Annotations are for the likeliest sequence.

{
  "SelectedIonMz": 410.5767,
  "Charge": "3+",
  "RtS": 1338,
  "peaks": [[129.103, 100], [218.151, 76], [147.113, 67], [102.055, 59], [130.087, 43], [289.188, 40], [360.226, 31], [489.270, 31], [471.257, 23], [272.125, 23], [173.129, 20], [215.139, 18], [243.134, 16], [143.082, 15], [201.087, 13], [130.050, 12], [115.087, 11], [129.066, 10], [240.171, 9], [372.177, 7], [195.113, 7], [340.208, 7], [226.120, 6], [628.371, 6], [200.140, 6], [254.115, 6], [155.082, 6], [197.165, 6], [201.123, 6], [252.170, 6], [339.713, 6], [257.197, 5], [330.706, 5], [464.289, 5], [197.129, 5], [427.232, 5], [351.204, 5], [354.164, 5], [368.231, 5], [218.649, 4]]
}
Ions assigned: 147.113 is y1 +K | 218.151 is y2 +A | 289.188 is y3 +A | 360.226 is y4 +A | 489.270 is y5 +E | 257.197 is b2 +KK | 129.103 is b2++ | 628.371 is b5 +IEE | 130.087 is y1-NH3 | 200.140 is y2-H2O | 201.123 is y2-NH3 | 471.257 is y5-H2O | 240.171 is b2-NH3 | 115.087 is int AA-CO | 143.082 is int AA | 201.087 is int EA | 215.139 is int IE-CO | 243.134 is int IE | 254.115 is int EAA-H2O | 272.125 is int EAA | 354.164 is int IEE-H2O | 372.177 is int IEE | 102.055 is immonium E
Putative peptide: KKIEELEAAAK [confident, 99%]
Modifications: none
Chemical formula: C54H96N14O18
Monoisotopic mass: 1228.7027 Da
Error: +4.5 ppm
Backbone bonds with an ion: 7 of 10
Neutral mass: 1228.708 Da

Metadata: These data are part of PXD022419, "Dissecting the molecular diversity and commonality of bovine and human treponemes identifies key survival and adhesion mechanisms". Experimental condition: material: cell pellet. Enzyme used for proteolysis: trypsin. Instrument for these spectra: Q Exactive.